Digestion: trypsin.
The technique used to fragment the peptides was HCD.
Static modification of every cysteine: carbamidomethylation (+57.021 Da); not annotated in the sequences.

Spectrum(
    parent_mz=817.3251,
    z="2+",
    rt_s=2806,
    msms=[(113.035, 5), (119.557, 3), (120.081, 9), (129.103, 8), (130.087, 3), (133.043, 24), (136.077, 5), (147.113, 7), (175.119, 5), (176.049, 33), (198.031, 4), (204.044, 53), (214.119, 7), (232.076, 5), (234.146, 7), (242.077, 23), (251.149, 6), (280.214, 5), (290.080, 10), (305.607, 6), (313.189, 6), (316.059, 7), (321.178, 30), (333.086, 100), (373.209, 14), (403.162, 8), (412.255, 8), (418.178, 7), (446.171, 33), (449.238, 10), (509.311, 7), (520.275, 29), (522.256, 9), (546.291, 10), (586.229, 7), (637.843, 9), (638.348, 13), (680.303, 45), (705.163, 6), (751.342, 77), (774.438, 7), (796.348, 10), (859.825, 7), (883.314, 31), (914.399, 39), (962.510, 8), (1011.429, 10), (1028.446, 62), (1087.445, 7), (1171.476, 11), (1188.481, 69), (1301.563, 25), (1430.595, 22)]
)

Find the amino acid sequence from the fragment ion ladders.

With m/z 817.3251 and charge 2+, the precursor has a neutral mass of 1632.636 Da.

y ladder as read from the C-terminus, with water plus a proton (19.018) as the base:
y1 147.113: +128.095 = K
y2 234.146: +87.033 = S
y3 321.178: +87.032 = S
y4 449.238: +128.060 = Q
y5 520.275: +71.037 = A
y6 680.303: +160.028 = C(+57.02)
y7 751.342: +71.039 = A
y8 914.399: +163.057 = Y
y9 1028.446: +114.047 = N
y10 1188.481: +160.035 = C(+57.02)
y11 1301.563: +113.082 = L/I
y12 1430.595: +129.032 = E
Mass difference, last y ion to MH+: 203.05 = C(+57.02) with the terminal +43.01

b ladder, starting at 1.007 for a proton, read from the N-terminus:
b1 204.044: +203.037 = C(+57.02) with the terminal +43.01
b2 333.086: +129.042 = E
b3 446.171: +113.085 = L/I
b? 883.314: +437.143 = a stretch that the mass alone does not identify

Matched peptide: (carb)-CELCNYACAQSSK. Calculated mass: 1632.633 Da. These steps cannot tell L from I.

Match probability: 0.99
Ions assigned:
m/z 129.10: y1-H2O
m/z 130.09: y1-NH3
m/z 133.04: imm(C(cam))
m/z 136.08: imm(Y)
m/z 147.11: y1
m/z 176.05: a1
m/z 204.04: b1
m/z 232.08: internal AC
m/z 234.15: y2
m/z 321.18: y3
m/z 333.09: b2
m/z 403.16: internal ELC
m/z 418.18: a3
m/z 446.17: b3
m/z 449.24: y4
m/z 520.28: y5
m/z 586.23: y10-NH3 2+
m/z 680.30: y6
m/z 751.34: y7
m/z 883.31: b6
m/z 914.40: y8
m/z 1011.43: y9-NH3
m/z 1028.45: y9
m/z 1188.48: y10
m/z 1301.56: y11
m/z 1430.60: y12